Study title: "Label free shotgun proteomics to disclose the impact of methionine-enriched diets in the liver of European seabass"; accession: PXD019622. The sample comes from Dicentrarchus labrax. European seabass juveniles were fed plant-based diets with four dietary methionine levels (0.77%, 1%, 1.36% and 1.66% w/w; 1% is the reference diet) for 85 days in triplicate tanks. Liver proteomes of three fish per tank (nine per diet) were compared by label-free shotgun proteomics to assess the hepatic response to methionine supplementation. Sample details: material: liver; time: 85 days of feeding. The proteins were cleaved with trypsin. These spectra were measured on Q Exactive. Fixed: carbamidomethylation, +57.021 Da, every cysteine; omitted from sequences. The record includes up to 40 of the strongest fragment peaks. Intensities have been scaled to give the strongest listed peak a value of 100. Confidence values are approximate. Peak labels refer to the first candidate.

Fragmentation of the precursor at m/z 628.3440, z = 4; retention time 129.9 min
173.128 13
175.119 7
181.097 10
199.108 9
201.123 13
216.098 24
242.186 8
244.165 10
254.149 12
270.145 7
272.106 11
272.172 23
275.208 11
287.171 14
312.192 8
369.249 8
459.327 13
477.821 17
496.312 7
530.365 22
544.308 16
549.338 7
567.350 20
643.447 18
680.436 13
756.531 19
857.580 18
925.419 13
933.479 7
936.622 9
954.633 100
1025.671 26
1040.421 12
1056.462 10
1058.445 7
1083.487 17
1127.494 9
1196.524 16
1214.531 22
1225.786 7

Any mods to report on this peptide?
No, there is none to report.

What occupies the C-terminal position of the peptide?
Lysine, written K.

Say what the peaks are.
275.208 y2 +KK; 459.327 y4 +AL; 530.365 y5 +A; 643.447 y6 +L; 756.531 y7 +L; 857.580 y8 +T; 954.633 y9 +P; 477.821 y9++; 1025.671 y10 +A; 1225.786 y12 +SI; 216.098 b3 +SAG; 1083.487 b10; 1214.531 b11 +M; 936.622 y9-H2O; 1196.524 b11-H2O; 173.128 int SI-CO; 181.097 int PT-H2O; 199.108 int PT; 201.123 int SI; 242.186 int LK; 270.145 int APT; 312.192 int PTL; 369.249 int LLAA; 496.312 int PTLLA; 567.350 int PTLLAA

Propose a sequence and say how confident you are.
SAGVAFHSYYMASIAPTLLAALKK (99%)

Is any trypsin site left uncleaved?
The number of missed sites is 1: after K23.

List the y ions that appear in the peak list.
y2, y4, y5, y6, y7, y8, y9, y10 and y12.

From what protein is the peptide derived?
Fatty acid synthase (A0A8C4H7B7), residues 713 to 736; number of other genes with the same peptide: 6.